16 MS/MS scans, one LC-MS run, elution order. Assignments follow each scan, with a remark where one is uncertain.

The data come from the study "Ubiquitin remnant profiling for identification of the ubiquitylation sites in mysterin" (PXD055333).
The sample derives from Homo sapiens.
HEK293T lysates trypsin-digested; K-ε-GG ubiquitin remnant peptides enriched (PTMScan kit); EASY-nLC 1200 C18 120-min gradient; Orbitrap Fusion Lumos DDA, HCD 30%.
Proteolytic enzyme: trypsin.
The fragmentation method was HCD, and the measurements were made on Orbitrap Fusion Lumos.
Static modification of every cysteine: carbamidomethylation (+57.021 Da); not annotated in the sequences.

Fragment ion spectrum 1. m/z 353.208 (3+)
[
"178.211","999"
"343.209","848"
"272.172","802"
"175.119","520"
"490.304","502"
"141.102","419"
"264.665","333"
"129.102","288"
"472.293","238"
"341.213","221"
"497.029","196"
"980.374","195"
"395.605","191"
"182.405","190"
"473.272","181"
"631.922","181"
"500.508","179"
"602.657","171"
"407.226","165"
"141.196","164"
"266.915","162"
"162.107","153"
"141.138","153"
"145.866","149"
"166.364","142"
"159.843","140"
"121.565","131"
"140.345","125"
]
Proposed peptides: unassigned
Neutral mass: 1056.602 Da

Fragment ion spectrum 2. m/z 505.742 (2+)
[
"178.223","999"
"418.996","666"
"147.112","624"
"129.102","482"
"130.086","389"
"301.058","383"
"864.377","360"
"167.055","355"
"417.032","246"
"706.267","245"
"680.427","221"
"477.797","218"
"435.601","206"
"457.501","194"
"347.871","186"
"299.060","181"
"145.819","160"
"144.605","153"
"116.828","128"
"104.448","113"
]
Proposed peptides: unassigned
Neutral mass: 1009.469 Da

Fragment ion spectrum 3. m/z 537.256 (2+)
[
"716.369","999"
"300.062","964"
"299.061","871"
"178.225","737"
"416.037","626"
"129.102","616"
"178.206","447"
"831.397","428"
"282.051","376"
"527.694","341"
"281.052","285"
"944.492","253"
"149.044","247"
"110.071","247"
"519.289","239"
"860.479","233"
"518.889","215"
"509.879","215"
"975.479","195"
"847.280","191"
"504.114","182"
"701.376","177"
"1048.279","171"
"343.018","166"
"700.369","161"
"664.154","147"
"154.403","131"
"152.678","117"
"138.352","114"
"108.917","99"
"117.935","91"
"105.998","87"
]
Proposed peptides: no confident match
Neutral mass: 1072.497 Da

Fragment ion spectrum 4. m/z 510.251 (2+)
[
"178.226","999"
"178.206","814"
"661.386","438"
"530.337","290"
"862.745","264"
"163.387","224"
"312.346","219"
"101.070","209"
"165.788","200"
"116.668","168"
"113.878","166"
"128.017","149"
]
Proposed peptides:
1. DDQMLK[GG]R (0.70)
Neutral mass: 1018.487 Da
Annotated peaks: 101.07 imm. Q; 530.34 y3; 661.39 y4

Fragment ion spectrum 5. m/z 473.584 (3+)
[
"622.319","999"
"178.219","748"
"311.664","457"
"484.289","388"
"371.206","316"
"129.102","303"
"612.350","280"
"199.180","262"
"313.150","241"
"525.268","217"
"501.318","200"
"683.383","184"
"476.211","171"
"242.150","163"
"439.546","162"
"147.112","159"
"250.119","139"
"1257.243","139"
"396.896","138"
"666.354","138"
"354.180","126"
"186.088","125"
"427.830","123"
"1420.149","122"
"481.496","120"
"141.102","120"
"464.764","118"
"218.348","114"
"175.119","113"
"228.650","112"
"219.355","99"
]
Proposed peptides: no reliable match
Neutral mass: 1417.730 Da

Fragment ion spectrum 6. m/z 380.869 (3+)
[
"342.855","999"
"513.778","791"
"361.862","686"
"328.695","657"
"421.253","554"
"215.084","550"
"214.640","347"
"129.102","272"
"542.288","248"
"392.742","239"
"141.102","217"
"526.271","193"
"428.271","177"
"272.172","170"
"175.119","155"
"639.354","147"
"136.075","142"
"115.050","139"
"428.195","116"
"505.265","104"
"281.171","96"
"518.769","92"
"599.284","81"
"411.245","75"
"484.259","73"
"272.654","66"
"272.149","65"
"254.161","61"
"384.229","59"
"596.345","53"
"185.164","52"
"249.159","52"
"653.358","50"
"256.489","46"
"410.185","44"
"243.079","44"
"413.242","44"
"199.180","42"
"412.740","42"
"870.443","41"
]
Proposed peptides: unassigned
Neutral mass: 1139.585 Da

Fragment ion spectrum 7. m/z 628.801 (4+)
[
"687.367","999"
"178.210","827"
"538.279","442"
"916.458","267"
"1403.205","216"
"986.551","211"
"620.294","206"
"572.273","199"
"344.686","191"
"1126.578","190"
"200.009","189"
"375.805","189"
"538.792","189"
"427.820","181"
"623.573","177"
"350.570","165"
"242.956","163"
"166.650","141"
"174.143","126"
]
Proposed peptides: no confident match
Neutral mass: 2511.175 Da

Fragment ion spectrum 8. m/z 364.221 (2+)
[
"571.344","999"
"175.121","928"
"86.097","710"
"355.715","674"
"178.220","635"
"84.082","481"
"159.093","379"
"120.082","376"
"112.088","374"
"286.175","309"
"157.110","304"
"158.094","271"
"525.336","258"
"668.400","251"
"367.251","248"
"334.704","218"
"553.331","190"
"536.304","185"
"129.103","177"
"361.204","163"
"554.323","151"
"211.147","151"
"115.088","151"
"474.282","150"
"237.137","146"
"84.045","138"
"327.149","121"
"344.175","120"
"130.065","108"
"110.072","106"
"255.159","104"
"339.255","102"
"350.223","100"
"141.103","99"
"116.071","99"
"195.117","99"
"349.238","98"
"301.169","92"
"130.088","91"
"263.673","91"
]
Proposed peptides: no reliable match
Neutral mass: 726.427 Da

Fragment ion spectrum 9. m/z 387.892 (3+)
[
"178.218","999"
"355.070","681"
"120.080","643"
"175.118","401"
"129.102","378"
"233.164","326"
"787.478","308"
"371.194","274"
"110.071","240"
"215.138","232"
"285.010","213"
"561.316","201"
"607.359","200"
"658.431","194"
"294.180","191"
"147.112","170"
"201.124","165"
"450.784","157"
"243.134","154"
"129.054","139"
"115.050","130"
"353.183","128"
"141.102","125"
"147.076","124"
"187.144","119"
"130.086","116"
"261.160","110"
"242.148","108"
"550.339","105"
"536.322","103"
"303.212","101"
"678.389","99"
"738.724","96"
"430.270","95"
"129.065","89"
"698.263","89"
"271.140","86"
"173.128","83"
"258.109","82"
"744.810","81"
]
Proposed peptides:
1. LEQLAAK[GG]FK (0.98)
Cleavages seen: 7 of 8; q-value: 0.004; Source protein: E3 SUMO-protein ligase RanBP2 (RANBP2, P49792); Protein's organism: Homo sapiens; Neutral mass: 1160.654 Da
Annotated peaks: 120.08 imm. F; 129.10 y1-H2O; 130.09 y1-NH3; 147.11 y1; 215.14 a2; 243.13 b2; 294.18 y2; 353.18 b3-H2O; 371.19 b3; 536.32 y3; 607.36 y4; 678.39 y5

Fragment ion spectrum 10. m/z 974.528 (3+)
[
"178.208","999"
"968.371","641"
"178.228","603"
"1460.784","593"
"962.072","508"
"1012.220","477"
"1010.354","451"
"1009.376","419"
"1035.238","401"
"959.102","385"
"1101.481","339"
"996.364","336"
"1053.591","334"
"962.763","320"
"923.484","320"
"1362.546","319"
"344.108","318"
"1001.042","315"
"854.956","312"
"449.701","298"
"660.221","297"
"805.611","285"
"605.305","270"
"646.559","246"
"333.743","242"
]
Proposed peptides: unassigned
Neutral mass: 2920.562 Da

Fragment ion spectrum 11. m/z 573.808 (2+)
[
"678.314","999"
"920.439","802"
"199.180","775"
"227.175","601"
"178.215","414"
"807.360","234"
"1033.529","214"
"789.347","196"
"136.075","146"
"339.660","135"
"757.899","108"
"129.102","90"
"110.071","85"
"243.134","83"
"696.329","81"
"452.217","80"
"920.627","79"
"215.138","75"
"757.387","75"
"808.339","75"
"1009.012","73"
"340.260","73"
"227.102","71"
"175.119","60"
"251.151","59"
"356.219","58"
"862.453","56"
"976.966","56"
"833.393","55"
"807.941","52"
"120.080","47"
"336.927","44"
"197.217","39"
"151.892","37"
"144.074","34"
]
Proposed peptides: none found
Neutral mass: 1145.601 Da

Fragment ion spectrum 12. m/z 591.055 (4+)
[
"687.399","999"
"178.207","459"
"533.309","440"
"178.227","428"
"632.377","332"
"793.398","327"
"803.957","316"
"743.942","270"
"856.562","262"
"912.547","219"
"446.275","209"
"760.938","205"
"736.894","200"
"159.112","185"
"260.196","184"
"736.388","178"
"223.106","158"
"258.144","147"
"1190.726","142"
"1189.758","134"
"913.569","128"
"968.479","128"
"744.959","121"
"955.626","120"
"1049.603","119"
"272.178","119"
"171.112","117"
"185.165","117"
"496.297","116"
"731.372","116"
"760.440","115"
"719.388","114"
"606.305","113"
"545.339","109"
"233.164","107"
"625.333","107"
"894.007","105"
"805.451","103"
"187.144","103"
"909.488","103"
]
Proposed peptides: not identified
Neutral mass: 2360.191 Da

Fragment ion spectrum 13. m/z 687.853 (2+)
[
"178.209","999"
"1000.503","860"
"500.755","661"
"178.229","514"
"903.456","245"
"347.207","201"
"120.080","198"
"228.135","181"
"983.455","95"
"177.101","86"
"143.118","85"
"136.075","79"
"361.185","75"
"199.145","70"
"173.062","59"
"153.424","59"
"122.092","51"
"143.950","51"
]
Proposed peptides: unidentified
Neutral mass: 1373.691 Da

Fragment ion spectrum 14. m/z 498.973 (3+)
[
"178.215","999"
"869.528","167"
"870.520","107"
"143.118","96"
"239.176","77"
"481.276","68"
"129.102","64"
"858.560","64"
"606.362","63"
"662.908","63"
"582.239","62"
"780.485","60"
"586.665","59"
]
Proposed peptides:
1. GLIDVKPLGVIWGK (0.60)
Neutral mass: 1493.897 Da
Annotated peaks: 129.10 y1-H2O; 143.12 a2; 606.36 y11++; 662.91 y12++; 869.53 y8

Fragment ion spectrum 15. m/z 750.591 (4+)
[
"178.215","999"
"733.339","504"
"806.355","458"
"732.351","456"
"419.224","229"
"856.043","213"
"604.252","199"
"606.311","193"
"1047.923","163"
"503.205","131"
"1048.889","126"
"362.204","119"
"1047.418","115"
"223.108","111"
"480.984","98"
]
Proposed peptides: none found
Neutral mass: 2998.335 Da

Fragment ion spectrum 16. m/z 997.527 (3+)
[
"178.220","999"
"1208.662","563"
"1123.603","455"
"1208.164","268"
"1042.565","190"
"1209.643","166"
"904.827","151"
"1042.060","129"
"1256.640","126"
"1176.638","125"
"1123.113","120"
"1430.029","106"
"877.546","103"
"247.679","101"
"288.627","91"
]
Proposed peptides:
1. NNSFITHSLK[GG]FLSPREPFYVKHSK (0.45)
2. NNSFITHSLKFLSPREPFYVK[GG]HSK (0.15)
The peaks do not settle the modification site.
Neutral mass: 2989.559 Da
Annotated peaks for the first candidate: 1042.06 b17++; 1042.57 b17++ isotope; 1208.16 y19++; 1208.66 y19++ isotope; 1256.64 b10